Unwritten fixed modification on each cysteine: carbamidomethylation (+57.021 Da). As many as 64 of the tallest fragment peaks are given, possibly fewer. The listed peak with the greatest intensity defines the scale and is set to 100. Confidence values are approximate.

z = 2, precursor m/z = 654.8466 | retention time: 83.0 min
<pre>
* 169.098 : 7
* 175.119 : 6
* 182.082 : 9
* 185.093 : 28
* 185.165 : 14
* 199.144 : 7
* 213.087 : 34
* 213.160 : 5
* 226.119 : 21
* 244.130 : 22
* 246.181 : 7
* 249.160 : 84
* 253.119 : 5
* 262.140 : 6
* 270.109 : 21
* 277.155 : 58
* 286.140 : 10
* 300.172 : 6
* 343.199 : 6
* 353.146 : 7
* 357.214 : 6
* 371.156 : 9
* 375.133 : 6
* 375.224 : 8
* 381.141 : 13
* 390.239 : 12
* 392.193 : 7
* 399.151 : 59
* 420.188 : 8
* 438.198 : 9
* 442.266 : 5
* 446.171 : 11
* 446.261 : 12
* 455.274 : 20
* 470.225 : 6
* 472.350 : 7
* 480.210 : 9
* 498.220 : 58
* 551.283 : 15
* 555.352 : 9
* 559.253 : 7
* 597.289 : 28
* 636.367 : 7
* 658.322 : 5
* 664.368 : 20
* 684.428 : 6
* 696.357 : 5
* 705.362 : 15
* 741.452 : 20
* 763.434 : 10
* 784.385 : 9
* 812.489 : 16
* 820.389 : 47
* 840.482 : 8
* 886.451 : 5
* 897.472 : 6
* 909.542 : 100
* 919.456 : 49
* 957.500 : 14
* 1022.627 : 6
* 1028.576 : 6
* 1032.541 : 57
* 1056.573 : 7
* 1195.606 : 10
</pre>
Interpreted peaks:
- 249.160: a2+
- 277.155: b2+
- 1032.541: y9+
- 919.456: y8+
- 820.389: y7+
- 244.130: y2-H2O+
- 705.362: y6+
- 446.261: y4+
- 390.239: b3+
- 446.171: internal DMQA
- 1195.606: y10+
- 375.224: y3+
- 262.140: y2+
- 375.133: internal DMQ
- 357.214: y3-H2O+
Likeliest peptide: LYLVDMQALDK
Reliability: 0.99
Modified residues: none; Theoretical neutral mass: 1307.6795 Da; Mass error: -0.7 ppm; Cleavages seen: 8 of 10; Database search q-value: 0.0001; Neutral mass: 1307.679 Da; Stretches of unproven order: M6-Q7, D10-K11

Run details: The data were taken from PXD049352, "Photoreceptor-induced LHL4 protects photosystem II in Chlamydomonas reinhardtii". Source organism: Chlamydomonas reinhardtii. The proteins had been digested by trypsin. For these measurements the instrument was Orbitrap Exploris 480.